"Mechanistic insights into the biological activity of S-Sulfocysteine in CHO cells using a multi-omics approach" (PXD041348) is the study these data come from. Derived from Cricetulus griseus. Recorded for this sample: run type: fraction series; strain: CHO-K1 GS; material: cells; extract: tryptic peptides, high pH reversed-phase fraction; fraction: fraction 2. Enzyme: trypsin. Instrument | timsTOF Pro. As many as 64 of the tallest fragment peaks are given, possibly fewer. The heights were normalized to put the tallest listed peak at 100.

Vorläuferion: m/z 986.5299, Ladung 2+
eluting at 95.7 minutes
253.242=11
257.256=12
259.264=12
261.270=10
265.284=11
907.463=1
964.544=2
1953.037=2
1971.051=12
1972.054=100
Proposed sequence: [TMTpro]-VGTSEETPMIGDK[TMTpro] (weak, 60%)
Neutral mass: 1971.045 Da
Peak identities:
b6	907.463
y6	964.544
prec	1972.054